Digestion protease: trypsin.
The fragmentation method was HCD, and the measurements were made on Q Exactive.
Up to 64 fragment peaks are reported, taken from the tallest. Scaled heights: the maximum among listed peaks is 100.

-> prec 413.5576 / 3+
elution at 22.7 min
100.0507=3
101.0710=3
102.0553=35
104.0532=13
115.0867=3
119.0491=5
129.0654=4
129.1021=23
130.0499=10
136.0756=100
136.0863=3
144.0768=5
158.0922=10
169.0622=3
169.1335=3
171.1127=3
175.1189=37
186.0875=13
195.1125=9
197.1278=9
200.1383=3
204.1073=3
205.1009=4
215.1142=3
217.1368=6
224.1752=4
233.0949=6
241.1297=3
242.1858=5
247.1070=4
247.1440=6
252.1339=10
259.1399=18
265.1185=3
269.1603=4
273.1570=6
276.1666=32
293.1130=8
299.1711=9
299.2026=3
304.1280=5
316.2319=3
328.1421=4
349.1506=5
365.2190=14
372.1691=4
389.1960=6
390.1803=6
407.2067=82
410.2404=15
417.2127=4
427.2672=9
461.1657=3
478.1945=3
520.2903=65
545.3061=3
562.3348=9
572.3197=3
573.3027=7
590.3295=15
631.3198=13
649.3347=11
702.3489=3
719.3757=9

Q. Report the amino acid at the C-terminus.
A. Arginine, R.

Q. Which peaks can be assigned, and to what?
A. 175.1189 [y1], 276.1666 [y2], 407.2067 [y3], 204.1073 [y3²⁺], 520.2903 [y4], 649.3347 [y5], 242.1858 [b2], 427.2672 [b4], 590.3295 [b5], 719.3757 [b6], 158.0922 [y1-NH3], 259.1399 [y2-NH3], 389.1960 [y3-H2O], 390.1803 [y3-NH3], 252.1339 [y4-NH3²⁺], 631.3198 [y5-H2O], 224.1752 [b2-H2O], 410.2404 [b4-NH3], 572.3197 [b5-H2O], 573.3027 [b5-NH3], 702.3489 [b6-NH3], 562.3348 [a5], 171.1127 [internal LG], 186.0875 [internal GQ], 205.1009 [internal MT-CO], 233.0949 [internal MT], 265.1185 [internal YE-CO], 293.1130 [internal YE], 299.1711 [internal LGQ], 349.1506 [internal GQY], 478.1945 [internal GQYE], 101.0710 [Q immonium], 102.0553 [E immonium], 104.0532 [M immonium], 136.0756 [Y immonium]

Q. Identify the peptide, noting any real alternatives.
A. KLGQYEIMTR [99%]

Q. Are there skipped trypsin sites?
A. Cleavage did not occur after K1; the total is 1.

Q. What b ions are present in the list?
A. b2, b4, b5 and b6.

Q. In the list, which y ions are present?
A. y1, y2, y3, y4 and y5.